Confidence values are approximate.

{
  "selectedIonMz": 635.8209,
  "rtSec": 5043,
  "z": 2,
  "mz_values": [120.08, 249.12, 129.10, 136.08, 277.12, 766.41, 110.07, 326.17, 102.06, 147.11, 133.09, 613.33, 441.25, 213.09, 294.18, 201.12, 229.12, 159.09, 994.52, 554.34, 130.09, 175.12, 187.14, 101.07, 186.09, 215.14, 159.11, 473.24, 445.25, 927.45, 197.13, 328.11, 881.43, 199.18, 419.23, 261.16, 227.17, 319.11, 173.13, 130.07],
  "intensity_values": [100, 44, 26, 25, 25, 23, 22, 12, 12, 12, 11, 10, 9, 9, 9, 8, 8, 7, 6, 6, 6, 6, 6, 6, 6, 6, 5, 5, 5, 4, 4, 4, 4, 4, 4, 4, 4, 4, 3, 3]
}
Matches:
1) FELDPDLFFK (prob. 99%)
Mods: none | Molecular formula: C63H87N11O17 | Calculated monoisotopic mass: 1269.6281 Da | Matched intensity: 68% | Backbone bonds with an ion: 6 of 9 | Measured neutral mass: 1269.627 Da
Explained peaks: 102.06 (immonium E), 120.08 (immonium F), 129.10 (y1-18), 130.09 (y1-17), 147.11 (y1), 201.12 (int(LD-28)), 213.09 (int(DP)), 229.12 (int(LD)), 249.12 (a2), 261.16 (int(LF)), 277.12 (b2), 294.18 (y2), 326.17 (int(LDP)), 328.11 (int(DPD)), 441.25 (y3), 473.24 (int(PDLF)), 766.41 (y6), 881.43 (y7), 994.52 (y8)

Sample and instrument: Origin (species): Drosophila melanogaster. Proteins were subjected to digestion with trypsin. For these measurements the instrument was Q Exactive and fragmentation was done by HCD.